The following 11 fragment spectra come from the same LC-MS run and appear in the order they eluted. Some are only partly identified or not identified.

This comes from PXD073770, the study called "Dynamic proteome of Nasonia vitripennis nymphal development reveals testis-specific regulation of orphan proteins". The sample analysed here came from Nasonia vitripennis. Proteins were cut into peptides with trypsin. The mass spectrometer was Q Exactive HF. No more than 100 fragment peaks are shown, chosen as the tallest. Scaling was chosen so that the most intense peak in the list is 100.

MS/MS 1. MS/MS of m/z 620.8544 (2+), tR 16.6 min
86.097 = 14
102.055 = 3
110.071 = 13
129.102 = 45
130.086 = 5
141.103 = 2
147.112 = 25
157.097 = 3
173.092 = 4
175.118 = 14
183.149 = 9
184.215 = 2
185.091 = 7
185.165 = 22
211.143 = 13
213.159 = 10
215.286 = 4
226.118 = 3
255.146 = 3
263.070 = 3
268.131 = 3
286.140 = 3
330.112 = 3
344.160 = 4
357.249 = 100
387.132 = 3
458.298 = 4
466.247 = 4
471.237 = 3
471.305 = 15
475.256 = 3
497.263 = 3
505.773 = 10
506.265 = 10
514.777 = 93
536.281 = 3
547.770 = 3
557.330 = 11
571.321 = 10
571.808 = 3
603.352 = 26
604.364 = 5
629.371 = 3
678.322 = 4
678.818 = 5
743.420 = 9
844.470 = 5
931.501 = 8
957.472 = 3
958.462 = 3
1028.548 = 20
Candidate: VLPSTNGTPAKR
Confidence: 99%
Taxon: Nasonia vitripennis | Precursor neutral mass: 1239.694 Da | Order not fixed by the main ion series: G7-T8, P9-K11
Labelled peaks:
immonium L/I: 86.097
int(PS-CO): 157.097
y1: 175.118
int(LP-CO): 183.149
int(PS): 185.091
a2: 185.165
int(LP): 211.143
b2: 213.159
int(PST-H2O): 268.131
int(PST): 286.140
y9^2+: 466.247
y4: 471.305
y10-H2O^2+: 505.773
y10-NH3^2+: 506.265
y10^2+: 514.777
y11^2+: 571.321
y6: 629.371
y7: 743.420
y8: 844.470
y9: 931.501
y10: 1028.548

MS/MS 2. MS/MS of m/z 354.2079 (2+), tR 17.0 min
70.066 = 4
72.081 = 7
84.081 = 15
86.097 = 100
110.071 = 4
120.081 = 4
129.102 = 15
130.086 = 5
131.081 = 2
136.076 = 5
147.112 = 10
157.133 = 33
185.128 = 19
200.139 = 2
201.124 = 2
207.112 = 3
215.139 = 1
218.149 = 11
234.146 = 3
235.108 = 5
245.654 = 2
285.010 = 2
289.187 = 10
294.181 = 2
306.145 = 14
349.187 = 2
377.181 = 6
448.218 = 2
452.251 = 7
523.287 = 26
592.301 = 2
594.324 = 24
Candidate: LAAYAAK
Confidence: 99%
Taxon: Nasonia vitripennis | Precursor neutral mass: 706.401 Da | Order not fixed by the main ion series: none
Labelled peaks:
immonium K-NH3: 84.081
immonium L/I: 86.097
y1-H2O: 129.102
y1-NH3: 130.086
immonium Y: 136.076
y1: 147.112
a2: 157.133
b2: 185.128
y2-H2O: 200.139
y2-NH3: 201.124
int(AY-CO): 207.112
y2: 218.149
int(AY): 235.108
y3: 289.187
int(AAY): 306.145
int(AAYA): 377.181
y4: 452.251
y5: 523.287
y6: 594.324

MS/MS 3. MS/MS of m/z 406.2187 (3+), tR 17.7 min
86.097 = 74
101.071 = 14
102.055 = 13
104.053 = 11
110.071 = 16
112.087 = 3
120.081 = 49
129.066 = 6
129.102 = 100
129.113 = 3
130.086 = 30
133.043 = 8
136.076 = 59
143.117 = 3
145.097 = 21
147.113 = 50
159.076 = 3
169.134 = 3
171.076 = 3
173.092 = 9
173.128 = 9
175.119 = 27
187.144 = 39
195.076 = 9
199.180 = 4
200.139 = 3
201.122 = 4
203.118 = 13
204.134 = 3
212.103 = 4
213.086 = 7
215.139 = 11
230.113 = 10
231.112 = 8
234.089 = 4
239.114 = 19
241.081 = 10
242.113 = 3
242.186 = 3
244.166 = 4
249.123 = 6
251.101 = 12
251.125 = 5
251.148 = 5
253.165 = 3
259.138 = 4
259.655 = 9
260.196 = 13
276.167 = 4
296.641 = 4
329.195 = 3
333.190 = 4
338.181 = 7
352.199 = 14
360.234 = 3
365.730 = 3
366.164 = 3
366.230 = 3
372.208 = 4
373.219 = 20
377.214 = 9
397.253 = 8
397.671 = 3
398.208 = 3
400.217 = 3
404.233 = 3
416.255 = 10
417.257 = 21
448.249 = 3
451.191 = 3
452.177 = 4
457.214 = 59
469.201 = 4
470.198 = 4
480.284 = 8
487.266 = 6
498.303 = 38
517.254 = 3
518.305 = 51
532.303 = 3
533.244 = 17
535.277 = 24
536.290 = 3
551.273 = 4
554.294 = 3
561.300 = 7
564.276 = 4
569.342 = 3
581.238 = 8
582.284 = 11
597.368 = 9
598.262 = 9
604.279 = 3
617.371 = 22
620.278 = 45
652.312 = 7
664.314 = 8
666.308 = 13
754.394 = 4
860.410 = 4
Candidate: NRADYVTHIK
Confidence: 99%
Precursor neutral mass: 1215.634 Da | Order not fixed by the main ion series: N1-D4
Labelled peaks:
immonium L/I: 86.097
immonium H: 110.071
immonium R-NH3: 112.087
y1-H2O: 129.102
immonium R: 129.113
y1-NH3: 130.086
immonium Y: 136.076
y1: 147.113
y2-H2O: 242.186
y2: 260.196
int(VTH): 338.181
int(THI): 352.199
y6-NH3^2+: 372.208
y3: 397.253
precursor-H2O^3+: 400.217
b4: 457.214
y4: 498.303
y5: 597.368
b5: 620.278
Likely also present: QEGATLVTGGKR/3 at m/z 406.22, with y1 175.119, y3 360.234, y4 417.257, y5 518.305, y6 617.371

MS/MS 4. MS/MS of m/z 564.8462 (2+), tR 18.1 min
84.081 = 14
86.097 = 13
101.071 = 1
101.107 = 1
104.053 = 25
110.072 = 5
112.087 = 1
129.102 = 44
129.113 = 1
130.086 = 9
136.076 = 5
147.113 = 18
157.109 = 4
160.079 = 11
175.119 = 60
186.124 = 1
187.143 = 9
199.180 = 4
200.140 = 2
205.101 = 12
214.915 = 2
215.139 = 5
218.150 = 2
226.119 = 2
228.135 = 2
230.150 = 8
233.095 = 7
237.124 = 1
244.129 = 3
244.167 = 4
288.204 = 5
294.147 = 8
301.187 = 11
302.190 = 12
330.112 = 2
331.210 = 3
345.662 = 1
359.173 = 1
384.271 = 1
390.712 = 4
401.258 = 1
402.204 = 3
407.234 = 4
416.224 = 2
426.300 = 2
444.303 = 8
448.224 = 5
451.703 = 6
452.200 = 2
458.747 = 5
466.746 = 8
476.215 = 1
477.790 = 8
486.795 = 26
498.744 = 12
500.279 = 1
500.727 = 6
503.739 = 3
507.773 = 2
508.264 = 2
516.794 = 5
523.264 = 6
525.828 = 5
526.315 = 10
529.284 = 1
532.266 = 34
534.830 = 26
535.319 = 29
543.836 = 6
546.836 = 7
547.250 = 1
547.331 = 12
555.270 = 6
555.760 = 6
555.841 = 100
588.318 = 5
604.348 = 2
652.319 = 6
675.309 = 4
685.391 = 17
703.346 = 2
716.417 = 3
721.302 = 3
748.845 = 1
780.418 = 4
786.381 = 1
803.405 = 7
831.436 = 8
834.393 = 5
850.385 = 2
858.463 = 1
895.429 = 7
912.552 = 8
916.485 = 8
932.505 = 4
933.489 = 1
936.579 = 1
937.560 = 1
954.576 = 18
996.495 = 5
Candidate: KIESLNRLR
Confidence: 65%
Competing matches: something unlisted 35%
Precursor neutral mass: 1127.678 Da
Labelled peaks:
immonium K-NH3: 84.081
immonium L/I: 86.097
a1: 101.107
immonium R-NH3: 112.087
immonium R: 129.113
y1-H2O: 157.109
y1: 175.119
y2: 288.204
y3: 444.303
b8^2+: 477.790
precursor-H2O^2+: 555.841
b6: 685.391
b8-NH3: 937.560
b8: 954.576
Likely also present: MTDKNMLM(ox)K/2 at m/z 564.27, with y1 147.113, b2 233.095, y2 294.147, y3 407.234, b4 476.215, y5 652.319, b6 721.302

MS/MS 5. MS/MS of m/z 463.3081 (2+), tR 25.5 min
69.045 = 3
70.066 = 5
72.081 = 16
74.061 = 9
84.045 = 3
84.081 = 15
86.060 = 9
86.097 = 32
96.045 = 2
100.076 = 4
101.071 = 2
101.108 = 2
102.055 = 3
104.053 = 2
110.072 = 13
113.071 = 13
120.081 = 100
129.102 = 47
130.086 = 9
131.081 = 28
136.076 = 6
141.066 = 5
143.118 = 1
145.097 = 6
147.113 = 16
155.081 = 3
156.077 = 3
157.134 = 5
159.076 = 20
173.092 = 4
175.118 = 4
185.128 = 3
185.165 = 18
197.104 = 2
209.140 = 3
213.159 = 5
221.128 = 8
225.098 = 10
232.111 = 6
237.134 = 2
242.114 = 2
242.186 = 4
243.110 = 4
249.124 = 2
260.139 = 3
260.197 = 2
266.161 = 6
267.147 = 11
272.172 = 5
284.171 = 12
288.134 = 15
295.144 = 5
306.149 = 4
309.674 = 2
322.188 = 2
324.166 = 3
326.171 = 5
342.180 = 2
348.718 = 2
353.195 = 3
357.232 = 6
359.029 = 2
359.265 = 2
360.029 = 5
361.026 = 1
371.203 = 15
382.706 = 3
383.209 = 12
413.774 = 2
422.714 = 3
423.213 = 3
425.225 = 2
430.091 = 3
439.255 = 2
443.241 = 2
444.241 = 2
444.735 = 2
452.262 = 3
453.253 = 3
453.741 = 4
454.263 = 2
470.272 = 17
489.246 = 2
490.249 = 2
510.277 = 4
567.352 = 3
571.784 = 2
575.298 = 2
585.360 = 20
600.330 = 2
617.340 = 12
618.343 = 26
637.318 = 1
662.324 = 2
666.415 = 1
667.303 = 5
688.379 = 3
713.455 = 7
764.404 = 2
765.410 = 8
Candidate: VLKPEVIK
Confidence: 99%
Taxon: Nasonia vitripennis | Precursor neutral mass: 924.602 Da | Order not fixed by the main ion series: P4-E5
Labelled peaks:
immonium P: 70.066
immonium V: 72.081
immonium E-H2O: 84.045
immonium K-NH3: 84.081
immonium L/I: 86.097
immonium K: 101.108
immonium E: 102.055
y1-H2O: 129.102
y1-NH3: 130.086
y1: 147.113
a2: 185.165
b2: 213.159
y2-H2O: 242.186
y2: 260.197
y6-NH3^2+: 348.718
y6^2+: 357.232
y3: 359.265
y7^2+: 413.774
b5: 567.352
y5: 585.360
b6: 666.415
y6: 713.455
Likely also present: GTFFVSHK/2 at m/z 461.74, with b2 159.076, y2 284.171, y3 371.203, y4 470.272, y5 617.340, y6 764.404

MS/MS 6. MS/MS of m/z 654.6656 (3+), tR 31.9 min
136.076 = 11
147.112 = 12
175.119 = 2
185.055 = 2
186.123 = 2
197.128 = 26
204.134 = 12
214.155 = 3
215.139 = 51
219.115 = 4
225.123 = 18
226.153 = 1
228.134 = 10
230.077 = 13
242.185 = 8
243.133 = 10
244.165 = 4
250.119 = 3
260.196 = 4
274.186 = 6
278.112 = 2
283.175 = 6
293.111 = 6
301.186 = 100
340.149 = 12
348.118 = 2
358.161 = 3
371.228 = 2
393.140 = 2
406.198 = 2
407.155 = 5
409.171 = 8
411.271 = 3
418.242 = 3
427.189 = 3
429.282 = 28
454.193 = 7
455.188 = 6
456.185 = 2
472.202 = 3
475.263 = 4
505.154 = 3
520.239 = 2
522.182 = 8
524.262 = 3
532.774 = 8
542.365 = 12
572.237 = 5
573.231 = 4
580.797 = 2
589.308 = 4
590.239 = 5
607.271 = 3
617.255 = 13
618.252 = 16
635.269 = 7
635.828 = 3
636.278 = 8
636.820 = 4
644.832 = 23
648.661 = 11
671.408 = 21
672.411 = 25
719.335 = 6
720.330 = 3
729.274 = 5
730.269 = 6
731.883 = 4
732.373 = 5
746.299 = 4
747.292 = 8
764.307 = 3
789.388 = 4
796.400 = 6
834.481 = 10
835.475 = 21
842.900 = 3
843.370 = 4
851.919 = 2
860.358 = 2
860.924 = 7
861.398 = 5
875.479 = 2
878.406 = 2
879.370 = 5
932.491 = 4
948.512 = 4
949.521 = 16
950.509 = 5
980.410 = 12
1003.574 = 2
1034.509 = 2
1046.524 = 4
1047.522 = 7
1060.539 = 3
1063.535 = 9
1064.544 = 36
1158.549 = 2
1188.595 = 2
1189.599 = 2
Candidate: QLEEEQAMKETQKEIK
Confidence: 90%
Precursor neutral mass: 1960.975 Da | Order not fixed by the main ion series: Q1-L2, E5-M8, E10-E14
Labelled peaks:
y1: 147.112
a2: 214.155
b2-NH3: 225.123
y2-H2O: 242.185
y2: 260.196
y3-H2O: 371.228
precursor-H2O^3+: 648.661
y12^2+: 731.883
y13^2+: 796.400
b14-H2O^2+: 842.900
y14-H2O^2+: 851.919
y14^2+: 860.924
y7: 875.479
y8: 1003.574
Likely also present: ELDNYEIKPGK/2 at m/z 653.34, with y2 204.134, b2 243.133, y3 301.186, b3 358.161, y4 429.282, b4 472.202, y5 542.365, b5 635.269, y6 671.408, b6 764.307, y8 948.512, y9 1063.535

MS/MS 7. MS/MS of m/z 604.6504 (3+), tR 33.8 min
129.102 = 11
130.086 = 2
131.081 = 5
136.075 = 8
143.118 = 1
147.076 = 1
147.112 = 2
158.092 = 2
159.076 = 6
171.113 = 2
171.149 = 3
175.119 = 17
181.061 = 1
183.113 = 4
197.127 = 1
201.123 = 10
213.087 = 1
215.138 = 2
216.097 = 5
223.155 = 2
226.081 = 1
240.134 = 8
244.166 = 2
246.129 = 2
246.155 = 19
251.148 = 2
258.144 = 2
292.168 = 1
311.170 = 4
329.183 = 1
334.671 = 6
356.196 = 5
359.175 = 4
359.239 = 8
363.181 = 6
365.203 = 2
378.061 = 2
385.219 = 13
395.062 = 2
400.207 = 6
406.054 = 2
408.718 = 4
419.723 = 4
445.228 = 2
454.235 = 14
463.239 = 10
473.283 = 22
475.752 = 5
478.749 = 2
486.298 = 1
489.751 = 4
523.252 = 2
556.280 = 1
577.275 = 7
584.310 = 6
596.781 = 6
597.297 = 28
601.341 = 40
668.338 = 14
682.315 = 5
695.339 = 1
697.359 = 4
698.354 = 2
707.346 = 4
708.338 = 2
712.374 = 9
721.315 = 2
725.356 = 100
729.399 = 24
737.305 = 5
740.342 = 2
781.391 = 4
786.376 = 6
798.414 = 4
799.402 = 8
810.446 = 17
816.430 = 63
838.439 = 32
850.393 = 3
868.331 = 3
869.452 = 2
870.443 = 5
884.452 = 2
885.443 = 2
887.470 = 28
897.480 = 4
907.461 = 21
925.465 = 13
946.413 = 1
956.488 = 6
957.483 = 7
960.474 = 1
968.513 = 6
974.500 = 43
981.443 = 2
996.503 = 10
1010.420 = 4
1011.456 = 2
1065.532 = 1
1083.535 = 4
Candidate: RVEPDAGLSASQQNLAR
Confidence: 99%
Precursor neutral mass: 1810.929 Da | Order not fixed by the main ion series: R1-E3, P4-D5
Labelled peaks:
int(SA-CO): 131.081
int(GL-CO): 143.118
y1-NH3: 158.092
int(SA): 159.076
int(GL): 171.113
y1: 175.119
int(LS-H2O): 183.113
int(LS): 201.123
int(PD): 213.087
int(SQ): 216.097
int(GLS-H2O): 240.134
y2: 246.155
int(GLS): 258.144
int(AGLS): 329.183
b6^2+: 334.671
y3: 359.239
b7^2+: 363.181
y6^2+: 365.203
b3: 385.219
y7-NH3^2+: 400.207
y7^2+: 408.718
b8^2+: 419.723
b9-H2O^2+: 454.235
b9^2+: 463.239
y4: 473.283
y9-H2O^2+: 478.749
b10-H2O^2+: 489.751
y5-NH3: 584.310
b5: 597.297
y5: 601.341
b6: 668.338
a7: 697.359
b7-H2O: 707.346
y6-NH3: 712.374
b7: 725.356
y6: 729.399
y7-H2O: 798.414
y7-NH3: 799.402
a8: 810.446
y7: 816.430
b8: 838.439
y8-H2O: 869.452
y8-NH3: 870.443
y8: 887.470
a9: 897.480
b9-H2O: 907.461
b9: 925.465
y9-H2O: 956.488
y9-H2O isotope: 957.483
a10: 968.513
y9: 974.500
b10: 996.503
b11-H2O: 1065.532
b11: 1083.535

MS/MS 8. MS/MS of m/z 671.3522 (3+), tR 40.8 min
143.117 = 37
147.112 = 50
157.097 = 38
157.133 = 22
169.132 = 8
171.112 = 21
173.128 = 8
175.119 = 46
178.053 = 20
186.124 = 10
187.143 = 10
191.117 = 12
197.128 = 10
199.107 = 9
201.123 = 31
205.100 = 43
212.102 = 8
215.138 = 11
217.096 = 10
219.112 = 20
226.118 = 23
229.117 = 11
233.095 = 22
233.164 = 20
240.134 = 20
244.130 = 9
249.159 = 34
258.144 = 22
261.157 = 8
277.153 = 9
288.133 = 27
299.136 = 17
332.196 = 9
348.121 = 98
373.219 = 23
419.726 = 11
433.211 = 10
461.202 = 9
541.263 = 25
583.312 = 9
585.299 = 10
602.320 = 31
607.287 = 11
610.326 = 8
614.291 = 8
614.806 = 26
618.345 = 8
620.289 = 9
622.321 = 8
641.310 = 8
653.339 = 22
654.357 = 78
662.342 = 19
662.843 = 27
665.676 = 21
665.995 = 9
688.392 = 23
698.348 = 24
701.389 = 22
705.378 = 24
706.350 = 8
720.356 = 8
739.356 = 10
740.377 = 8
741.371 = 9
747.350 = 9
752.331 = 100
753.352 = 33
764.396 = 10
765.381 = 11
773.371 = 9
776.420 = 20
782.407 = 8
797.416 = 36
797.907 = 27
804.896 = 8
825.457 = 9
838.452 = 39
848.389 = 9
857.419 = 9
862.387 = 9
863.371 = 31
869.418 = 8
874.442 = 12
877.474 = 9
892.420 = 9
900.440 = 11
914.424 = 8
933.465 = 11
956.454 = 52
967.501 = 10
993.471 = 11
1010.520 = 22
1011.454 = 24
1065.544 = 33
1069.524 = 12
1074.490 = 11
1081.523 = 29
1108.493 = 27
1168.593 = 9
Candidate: FSALHEFQNLHAVNKEK
Confidence: 90%
Precursor neutral mass: 2011.035 Da | Order not fixed by the main ion series: S2-L4, H5-N9, V13-N14, K15-E16
Labelled peaks:
y1: 147.112
b2-H2O: 217.096
y2-H2O: 258.144
b3-H2O: 288.133
b10-H2O^2+: 585.299
y16^3+: 622.321
precursor-NH3^3+: 665.676
y6: 688.392
b12^2+: 698.348
y12-NH3^2+: 720.356
b13-NH3^2+: 739.356
y13^2+: 797.416
b14^2+: 804.896
y7: 825.457
b16^2+: 933.465
b9: 1074.490

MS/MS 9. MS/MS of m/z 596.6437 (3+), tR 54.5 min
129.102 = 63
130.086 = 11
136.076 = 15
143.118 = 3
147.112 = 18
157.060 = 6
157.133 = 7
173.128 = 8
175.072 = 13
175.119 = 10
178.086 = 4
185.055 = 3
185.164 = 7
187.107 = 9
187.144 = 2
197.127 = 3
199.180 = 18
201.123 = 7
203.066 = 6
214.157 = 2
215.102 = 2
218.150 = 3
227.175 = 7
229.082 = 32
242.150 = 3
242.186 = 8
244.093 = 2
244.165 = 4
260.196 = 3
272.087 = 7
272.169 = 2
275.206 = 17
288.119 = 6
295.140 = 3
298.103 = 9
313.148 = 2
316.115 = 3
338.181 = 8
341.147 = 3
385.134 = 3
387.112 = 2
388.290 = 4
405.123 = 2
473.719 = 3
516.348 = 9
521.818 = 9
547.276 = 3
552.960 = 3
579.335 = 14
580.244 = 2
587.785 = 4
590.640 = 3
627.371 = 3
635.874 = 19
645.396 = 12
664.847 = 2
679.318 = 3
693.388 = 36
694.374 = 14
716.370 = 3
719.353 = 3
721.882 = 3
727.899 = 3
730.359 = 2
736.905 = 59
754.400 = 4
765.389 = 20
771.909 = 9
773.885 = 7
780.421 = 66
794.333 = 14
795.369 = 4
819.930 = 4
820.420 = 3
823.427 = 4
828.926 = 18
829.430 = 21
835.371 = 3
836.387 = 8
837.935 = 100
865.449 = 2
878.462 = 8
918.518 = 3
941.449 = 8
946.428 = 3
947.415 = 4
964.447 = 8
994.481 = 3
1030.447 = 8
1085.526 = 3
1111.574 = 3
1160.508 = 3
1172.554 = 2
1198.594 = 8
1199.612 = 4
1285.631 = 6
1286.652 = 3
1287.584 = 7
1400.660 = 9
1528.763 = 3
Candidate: (ac)-ADSSDLDRQIEQLKK
Confidence: 99%
Taxon: Nasonia vitripennis | Precursor neutral mass: 1786.909 Da | Order not fixed by the main ion series: R8-Q9
Labelled peaks:
y1-H2O: 129.102
y1-NH3: 130.086
y1: 147.112
int(SS-H2O): 157.060
int(SS): 175.072
int(DS-H2O): 185.055
int(DS): 203.066
int(QI-CO): 214.157
b2: 229.082
int(QI): 242.150
int(LK): 242.186
y2: 275.206
a3: 288.119
b3-H2O: 298.103
b3: 316.115
b4-H2O: 385.134
y3: 388.290
int(DSSD): 405.123
y4: 516.348
y8^2+: 521.818
y9^2+: 579.335
precursor-H2O^3+: 590.640
y10^2+: 635.874
y5: 645.396
y11^2+: 693.388
y12-H2O^2+: 727.899
y12^2+: 736.905
y13-NH3^2+: 771.909
y13^2+: 780.421
y14-H2O^2+: 828.926
y14-NH3^2+: 829.430
y14^2+: 837.935
b9: 1030.447

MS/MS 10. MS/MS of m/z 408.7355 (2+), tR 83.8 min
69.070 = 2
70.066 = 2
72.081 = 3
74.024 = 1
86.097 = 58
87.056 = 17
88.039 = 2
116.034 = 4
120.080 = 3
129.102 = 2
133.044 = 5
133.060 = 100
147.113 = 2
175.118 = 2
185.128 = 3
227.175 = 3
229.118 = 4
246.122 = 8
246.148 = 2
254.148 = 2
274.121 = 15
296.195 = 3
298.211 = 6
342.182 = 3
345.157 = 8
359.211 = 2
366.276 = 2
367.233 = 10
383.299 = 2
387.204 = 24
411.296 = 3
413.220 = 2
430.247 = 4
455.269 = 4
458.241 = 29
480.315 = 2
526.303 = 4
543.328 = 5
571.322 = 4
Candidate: C(cam)LLALIN
Confidence: 98%
Precursor neutral mass: 815.456 Da | Order not fixed by the main ion series: C1-L2
Labelled peaks:
immonium L/I: 86.097
immonium N: 87.056
y1-NH3: 116.034
a1: 133.044
y1: 133.060
int(LA): 185.128
int(LL): 227.175
y2-NH3: 229.118
b2: 274.121
int(LLA): 298.211
a3: 359.211
b3: 387.204
int(LLAL): 411.296
a4: 430.247
b4: 458.241
a5: 543.328
b5: 571.322

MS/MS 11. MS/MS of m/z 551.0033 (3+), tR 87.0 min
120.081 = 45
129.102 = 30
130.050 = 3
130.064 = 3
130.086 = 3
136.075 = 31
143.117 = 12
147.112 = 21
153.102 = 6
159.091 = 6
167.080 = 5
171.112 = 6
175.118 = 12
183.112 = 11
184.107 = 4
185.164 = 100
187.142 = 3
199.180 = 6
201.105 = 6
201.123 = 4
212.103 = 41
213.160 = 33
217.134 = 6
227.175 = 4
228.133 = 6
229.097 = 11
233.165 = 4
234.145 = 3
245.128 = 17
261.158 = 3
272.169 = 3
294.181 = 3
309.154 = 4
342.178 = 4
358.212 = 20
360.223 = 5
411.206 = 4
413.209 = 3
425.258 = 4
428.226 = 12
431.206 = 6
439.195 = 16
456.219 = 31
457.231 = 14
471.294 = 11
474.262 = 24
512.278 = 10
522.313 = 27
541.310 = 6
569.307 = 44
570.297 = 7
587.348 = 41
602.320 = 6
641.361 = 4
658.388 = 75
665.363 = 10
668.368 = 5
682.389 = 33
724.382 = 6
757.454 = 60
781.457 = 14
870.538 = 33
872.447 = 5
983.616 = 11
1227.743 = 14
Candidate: LVPNPFIIVALNNVK
Confidence: 99%
Taxon: Nasonia vitripennis | Precursor neutral mass: 1649.988 Da | Order not fixed by the main ion series: L1-V2, P3-N4, P5-F6, N13-V14
Labelled peaks:
immonium F: 120.081
y1-H2O: 129.102
y1-NH3: 130.086
int(VA-CO): 143.117
y1: 147.112
int(VA): 171.112
int(PN-CO): 184.107
a2: 185.164
int(II-CO): 199.180
int(PN): 212.103
b2: 213.160
int(PF-CO): 217.134
int(II): 227.175
int(LN): 228.133
int(FI-CO): 233.165
int(PF): 245.128
int(FI): 261.158
y5^2+: 294.181
int(PNP): 309.154
int(LNN): 342.178
int(PFI): 358.212
y3: 360.223
int(PNPF): 456.219
int(PFII): 471.294
y4: 474.262
int(PNPFI): 569.307
y5: 587.348
y6-NH3: 641.361
y6: 658.388
b6: 668.368
int(PNPFII): 682.389
y7: 757.454
b7: 781.457
y8: 870.538
y9: 983.616
y11: 1227.743